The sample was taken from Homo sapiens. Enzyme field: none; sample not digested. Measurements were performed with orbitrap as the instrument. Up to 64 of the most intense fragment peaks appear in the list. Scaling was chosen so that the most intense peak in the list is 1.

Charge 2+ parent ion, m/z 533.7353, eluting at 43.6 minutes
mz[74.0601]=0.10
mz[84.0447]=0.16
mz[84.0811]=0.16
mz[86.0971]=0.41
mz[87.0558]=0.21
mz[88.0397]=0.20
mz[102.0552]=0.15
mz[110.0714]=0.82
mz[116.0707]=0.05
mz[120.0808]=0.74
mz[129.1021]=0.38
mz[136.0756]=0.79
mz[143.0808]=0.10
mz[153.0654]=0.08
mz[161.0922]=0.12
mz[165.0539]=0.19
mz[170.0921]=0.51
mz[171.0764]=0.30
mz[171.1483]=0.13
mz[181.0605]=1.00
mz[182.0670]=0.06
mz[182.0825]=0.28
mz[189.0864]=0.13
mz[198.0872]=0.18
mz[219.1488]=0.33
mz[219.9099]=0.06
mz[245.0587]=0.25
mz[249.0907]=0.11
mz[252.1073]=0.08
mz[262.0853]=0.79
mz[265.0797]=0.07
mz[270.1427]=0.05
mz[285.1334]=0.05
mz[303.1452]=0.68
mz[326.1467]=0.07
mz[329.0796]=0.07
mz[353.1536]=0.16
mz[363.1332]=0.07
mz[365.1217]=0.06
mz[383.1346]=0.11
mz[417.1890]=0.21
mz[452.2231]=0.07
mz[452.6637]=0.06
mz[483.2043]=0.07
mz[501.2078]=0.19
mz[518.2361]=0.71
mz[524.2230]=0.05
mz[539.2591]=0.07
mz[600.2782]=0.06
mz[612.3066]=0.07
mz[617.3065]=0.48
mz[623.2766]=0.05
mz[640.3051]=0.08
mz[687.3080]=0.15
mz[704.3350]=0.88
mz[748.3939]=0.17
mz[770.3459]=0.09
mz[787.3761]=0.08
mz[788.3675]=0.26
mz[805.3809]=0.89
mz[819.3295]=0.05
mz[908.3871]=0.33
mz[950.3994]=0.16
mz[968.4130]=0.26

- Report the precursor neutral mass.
  Taking the proton mass 1.00728 off the m/z and then multiplying by 2 gives 1065.456 Da.

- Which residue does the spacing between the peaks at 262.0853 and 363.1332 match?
  They sit 101.0479 apart, and that matches threonine (T) (residue mass 101.0477).

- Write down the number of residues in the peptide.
  Length: 9 residues.

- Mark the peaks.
  303.15  y2 +HF
417.19  y3 +N
518.24  y4 +T
617.31  y5 +V
704.34  y6 +S
805.38  y7 +T
262.09  b2 +NM(ox)
363.13  b3 +T
285.13  y2-H2O
501.21  y4-NH3
600.28  y5-NH3
687.31  y6-NH3
787.38  y7-H2O
198.09  b2-CH4SO
245.06  b2-NH3
87.06  a1
161.09  int TS-CO
171.08  int TS-H2O
189.09  int TS
249.09  int M(ox)T
252.11  int NH
452.22  int VTNH
74.06  immonium T
110.07  immonium H
120.08  immonium F

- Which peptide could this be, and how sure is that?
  {"NM(ox)TSVTNHF": 0.99}

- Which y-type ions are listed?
  y2, y3, y4, y5, y6 and y7.

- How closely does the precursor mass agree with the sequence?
  Taking 533.7347 as the calculated m/z, the error equals +1.0 ppm.

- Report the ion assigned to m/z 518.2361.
  Peak m/z 518.2361 -> y4: the last 4 residues (TNHF), charge 1+.